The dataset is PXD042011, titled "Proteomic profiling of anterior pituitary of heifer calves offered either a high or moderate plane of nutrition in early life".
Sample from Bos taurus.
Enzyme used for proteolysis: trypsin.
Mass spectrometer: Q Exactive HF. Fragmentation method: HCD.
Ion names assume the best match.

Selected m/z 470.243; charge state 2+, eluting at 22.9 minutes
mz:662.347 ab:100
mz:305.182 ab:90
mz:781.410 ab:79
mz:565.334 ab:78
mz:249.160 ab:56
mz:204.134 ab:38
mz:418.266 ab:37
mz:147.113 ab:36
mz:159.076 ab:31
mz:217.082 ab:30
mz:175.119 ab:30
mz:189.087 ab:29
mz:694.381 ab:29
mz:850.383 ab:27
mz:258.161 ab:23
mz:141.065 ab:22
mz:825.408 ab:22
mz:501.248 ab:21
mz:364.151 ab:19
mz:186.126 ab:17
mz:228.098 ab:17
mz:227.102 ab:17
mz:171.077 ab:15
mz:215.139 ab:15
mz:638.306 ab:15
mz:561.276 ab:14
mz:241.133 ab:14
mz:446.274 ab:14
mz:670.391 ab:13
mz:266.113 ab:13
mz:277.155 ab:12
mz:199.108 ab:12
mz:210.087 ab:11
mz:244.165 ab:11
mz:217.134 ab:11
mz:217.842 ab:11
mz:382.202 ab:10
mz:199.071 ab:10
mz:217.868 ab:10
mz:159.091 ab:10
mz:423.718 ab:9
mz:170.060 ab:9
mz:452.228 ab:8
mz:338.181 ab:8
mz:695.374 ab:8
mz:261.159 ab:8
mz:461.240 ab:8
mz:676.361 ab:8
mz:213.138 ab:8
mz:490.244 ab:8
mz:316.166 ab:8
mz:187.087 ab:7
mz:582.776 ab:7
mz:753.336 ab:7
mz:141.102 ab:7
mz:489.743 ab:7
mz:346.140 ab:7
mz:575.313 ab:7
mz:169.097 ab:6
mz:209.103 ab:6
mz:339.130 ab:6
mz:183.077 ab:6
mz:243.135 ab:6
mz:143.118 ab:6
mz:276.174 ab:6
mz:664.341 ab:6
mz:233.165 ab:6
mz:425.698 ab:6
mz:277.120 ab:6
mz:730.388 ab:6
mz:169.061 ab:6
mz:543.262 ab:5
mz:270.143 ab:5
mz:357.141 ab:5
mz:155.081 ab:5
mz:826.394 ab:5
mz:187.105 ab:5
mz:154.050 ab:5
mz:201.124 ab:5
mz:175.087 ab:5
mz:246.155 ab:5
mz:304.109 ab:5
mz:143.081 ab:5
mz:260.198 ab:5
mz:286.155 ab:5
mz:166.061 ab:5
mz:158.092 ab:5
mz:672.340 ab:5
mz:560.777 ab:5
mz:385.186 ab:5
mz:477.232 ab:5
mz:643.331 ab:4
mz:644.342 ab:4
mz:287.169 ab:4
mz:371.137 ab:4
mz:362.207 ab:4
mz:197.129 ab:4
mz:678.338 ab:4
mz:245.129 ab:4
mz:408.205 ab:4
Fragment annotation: 147.113 (y1+ +K), 204.134 (y2+ +G), 305.182 (y3+ +T), 418.266 (y4+ +I), 565.334 (y5+ +F), 694.381 (y6+ +E), 781.410 (y7+ +S), 159.076 (b2+ +GT), 187.105 (y2-NH3+), 287.169 (y3-H2O+), 201.124 (y4-NH3++), 676.361 (y6-H2O+), 382.202 (y7-H2O++), 141.065 (b2-H2O+), 228.098 (b3-H2O+), 357.141 (b4-H2O+), 461.240 (precursor-H2O++), 346.140 (internal SEF-H2O), 362.207 (internal FIT), 364.151 (internal SEF), 477.232 (internal SEFI)
Candidate sequences: {"GTSEFITGK": "confident, 99%"}
PTMs: none
Monoisotopic mass: 938.4709 Da
Explained intensity: 38%
Bond coverage: 7 of 8
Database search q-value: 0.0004
Protein match: von Willebrand factor A domain-containing protein 5A (VWA5A, F1N0E6)
Protein positions: 439-447
Order taken from the database: G1-T2
Apparently also in the isolation window: LYSESLAR (2+, m/z 469.75): 175.119 (y1+), 246.155 (y2+), 277.155 (b2+), 446.274 (y4+), 575.313 (y5+), 662.347 (y6+), 825.408 (y7+)